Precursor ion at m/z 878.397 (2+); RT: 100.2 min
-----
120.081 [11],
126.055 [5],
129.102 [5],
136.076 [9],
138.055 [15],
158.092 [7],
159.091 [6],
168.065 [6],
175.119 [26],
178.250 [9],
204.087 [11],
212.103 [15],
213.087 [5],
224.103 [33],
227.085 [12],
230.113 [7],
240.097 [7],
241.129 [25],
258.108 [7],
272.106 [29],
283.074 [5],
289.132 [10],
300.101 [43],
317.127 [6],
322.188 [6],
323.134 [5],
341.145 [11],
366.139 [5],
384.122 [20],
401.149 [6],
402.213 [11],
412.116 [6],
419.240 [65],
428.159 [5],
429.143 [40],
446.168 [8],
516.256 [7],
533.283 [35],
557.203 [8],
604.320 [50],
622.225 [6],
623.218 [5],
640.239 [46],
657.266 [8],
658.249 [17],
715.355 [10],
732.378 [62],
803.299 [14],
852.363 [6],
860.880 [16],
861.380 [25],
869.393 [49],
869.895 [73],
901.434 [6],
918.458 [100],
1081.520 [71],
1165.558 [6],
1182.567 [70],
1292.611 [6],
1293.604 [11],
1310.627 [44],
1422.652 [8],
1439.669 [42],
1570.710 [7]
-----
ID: QM(cam)EQTYWQANPFR - 0.65; else (cam)-QMEQTYWQANPFR - 0.10
The site of the modification is ambiguous.
Measured neutral mass: 1754.779 Da
Peak annotations (best match): immonium F = 120.08, immonium Y = 136.08, y1-NH3 = 158.09, immonium W = 159.09, y1 = 175.12, NP internal = 212.10, QT internal = 230.11, EQ-H2O internal = 240.10, EQ internal = 258.11, a2 = 289.13, b2-NH3 = 300.10, b2 = 317.13, y2 = 322.19, y3-NH3 = 402.21, y3 = 419.24, b3-H2O = 428.16, b3-NH3 = 429.14, b3 = 446.17, y4-NH3 = 516.26, y4 = 533.28, b4-NH3 = 557.20, y5 = 604.32, b5-H2O = 657.27, b5-NH3 = 658.25, y6-NH3 = 715.36, y6 = 732.38, p-H2O^2 = 869.39, p-H2O^2 isotope = 869.90, y7-NH3 = 901.43, y7 = 918.46, y8 = 1081.52, y9 = 1182.57, y10-H2O = 1292.61, y10-NH3 = 1293.60, y10 = 1310.63, y11-NH3 = 1422.65, y11 = 1439.67

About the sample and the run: Source species: Homo sapiens. Sample conditions: material: intervertebral disc; extract: 4M guanidine hydrochloride extract, tryptic peptides; fraction: high pH reversed-phase fraction 2. Digested with trypsin. The measurements used Orbitrap Fusion Lumos as the mass spectrometer and HCD for fragmentation.